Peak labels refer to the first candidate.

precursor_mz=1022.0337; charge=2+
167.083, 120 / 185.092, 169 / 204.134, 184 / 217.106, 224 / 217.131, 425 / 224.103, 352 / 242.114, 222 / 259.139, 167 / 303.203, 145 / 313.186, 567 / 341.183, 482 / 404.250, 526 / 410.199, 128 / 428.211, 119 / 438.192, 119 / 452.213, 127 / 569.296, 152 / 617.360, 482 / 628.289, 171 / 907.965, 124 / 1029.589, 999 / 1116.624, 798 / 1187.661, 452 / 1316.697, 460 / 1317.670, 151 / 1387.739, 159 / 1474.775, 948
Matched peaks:
- y2 +GK, 204.134
- y3 +V, 303.203
- y4 +T, 404.250
- y6 +NV, 617.360
- y10, 1029.589
- y11 +S, 1116.624
- y12 +A, 1187.661
- y13 +E, 1316.697
- y14 +A, 1387.739
- y15 +S, 1474.775
- b6, 569.296
- b5-H2O, 452.213
- internal PS-H2O, 167.083
- internal PS, 185.092
- internal PSG-H2O, 224.103
- internal PSG, 242.114
- internal PSGV, 341.183
- internal PSGVS, 428.211
Candidates, best first:
1. DLPSGVSAEASPTTINVTVGK - high, 99%
Calculated mass: 2042.0532 Da
Mass error: -0.2 ppm
Share of listed intensity explained: 77%
Cleavages seen: 10 of 20
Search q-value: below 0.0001
Protein match: YbbR-like domain-containing protein (IGS65_001510, A0AAX1K364)
Protein positions: 117-137
Organism: Streptococcus mutans
Measured neutral mass: 2042.053 Da

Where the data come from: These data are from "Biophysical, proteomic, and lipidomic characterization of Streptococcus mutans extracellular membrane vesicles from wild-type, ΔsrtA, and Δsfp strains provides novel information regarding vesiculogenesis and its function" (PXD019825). The analysed material came from Streptococcus mutans serotype C. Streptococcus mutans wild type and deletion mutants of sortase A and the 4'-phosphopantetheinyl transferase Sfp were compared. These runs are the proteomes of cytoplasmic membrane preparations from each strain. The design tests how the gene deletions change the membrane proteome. Conditions of this sample: material: cytoplasmic membrane; medium: Terleckyj defined medium; genotype: srtA deletion. Digestion enzyme: trypsin. Run on Q Exactive HF.